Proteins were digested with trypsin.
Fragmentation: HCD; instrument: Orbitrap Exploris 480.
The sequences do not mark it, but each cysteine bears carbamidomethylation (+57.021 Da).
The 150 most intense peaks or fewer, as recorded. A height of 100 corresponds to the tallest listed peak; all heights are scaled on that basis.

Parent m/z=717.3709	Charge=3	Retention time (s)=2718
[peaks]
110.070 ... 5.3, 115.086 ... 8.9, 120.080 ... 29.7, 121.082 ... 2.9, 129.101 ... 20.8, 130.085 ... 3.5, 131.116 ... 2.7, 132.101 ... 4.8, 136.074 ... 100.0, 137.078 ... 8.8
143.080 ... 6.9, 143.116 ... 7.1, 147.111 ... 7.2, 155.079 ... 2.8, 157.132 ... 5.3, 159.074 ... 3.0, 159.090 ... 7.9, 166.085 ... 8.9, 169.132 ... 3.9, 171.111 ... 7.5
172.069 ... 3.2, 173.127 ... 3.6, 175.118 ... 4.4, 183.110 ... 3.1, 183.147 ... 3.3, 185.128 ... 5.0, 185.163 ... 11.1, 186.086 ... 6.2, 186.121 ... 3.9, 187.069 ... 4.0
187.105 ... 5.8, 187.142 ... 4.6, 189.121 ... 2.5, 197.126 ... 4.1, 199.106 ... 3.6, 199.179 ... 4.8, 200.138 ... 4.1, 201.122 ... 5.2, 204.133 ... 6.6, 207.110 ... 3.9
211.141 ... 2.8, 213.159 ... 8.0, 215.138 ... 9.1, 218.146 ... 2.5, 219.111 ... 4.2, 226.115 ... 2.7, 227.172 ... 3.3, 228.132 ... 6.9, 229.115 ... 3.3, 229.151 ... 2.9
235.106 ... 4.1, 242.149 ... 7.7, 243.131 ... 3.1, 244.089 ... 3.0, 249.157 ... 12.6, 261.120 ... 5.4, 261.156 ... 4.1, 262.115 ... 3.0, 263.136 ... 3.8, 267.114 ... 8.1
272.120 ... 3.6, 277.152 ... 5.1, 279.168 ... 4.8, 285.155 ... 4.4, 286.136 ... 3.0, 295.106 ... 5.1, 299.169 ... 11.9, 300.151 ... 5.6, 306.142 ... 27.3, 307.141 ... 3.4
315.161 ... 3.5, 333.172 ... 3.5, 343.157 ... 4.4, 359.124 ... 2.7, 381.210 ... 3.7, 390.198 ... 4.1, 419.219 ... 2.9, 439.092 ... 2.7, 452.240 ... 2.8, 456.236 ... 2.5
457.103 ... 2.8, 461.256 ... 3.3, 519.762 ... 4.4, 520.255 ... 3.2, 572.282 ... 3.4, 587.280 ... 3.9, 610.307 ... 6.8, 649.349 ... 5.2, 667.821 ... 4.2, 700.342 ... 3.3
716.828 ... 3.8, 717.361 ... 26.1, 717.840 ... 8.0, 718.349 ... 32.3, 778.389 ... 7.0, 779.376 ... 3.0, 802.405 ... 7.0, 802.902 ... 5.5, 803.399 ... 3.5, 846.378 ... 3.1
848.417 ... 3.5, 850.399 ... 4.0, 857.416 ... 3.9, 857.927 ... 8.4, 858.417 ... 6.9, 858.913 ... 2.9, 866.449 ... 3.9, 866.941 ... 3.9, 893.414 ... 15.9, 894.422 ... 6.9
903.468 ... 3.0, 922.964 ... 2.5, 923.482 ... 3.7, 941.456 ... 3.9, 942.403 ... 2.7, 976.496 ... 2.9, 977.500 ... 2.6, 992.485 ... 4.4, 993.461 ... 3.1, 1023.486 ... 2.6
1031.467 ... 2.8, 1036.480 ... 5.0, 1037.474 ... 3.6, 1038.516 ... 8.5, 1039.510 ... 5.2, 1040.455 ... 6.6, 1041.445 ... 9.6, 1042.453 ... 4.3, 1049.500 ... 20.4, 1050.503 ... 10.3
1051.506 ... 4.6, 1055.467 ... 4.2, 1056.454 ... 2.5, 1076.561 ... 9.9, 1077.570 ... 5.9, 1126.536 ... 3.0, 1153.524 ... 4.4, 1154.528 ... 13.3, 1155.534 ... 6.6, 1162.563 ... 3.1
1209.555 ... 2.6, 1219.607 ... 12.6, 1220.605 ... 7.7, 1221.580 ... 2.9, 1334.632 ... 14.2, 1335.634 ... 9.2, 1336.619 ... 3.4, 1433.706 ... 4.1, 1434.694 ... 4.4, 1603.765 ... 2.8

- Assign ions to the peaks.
  y1+ = 147.11, y2+ = 204.13, y3+ = 333.17, y6+ = 649.35, y7+ = 778.39, y8+ = 893.41, y9+ = 992.49, y10+ = 1049.50, y12+ = 1219.61, y12++ = 610.31, y13+ = 1334.63, y13++ = 667.82, y14+ = 1433.71, y16++ = 802.41, b2+ = 143.08, b3+ = 306.14, y1-H2O+ = 129.10, y1-NH3+ = 130.09, y2-H2O+ = 186.12, y2-NH3+ = 187.11, y3-H2O+ = 315.16, y17-NH3++ = 857.93, b6-NH3+ = 587.28, a2+ = 115.09, precursor+++ = 717.36, int. GLG = 228.13, int. VDG = 272.12, int. DGL = 286.14, int. LQG = 299.17, int. DGLG = 343.16, Y immonium = 136.07, Y immonium isotope = 137.08, y16++ isotope = 802.90, y16++ 2nd isotope = 803.40, y8+ isotope = 894.42, y10+ isotope = 1050.50, y10+ 2nd isotope = 1051.51, y12+ isotope = 1220.61, y13+ isotope = 1335.63

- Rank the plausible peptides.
  AAYLQGLVDGLGVDESTKEGK (very high, 99%)

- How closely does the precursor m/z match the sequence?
  m/z calculated: 717.3707. Resulting error: +0.3 ppm.

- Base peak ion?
  m/z 136.074 is Y immonium: the immonium ion of tyrosine.

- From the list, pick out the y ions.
  y1, y2, y3, y6, y7, y8, y9, y10, y12, y13, y14 and y16.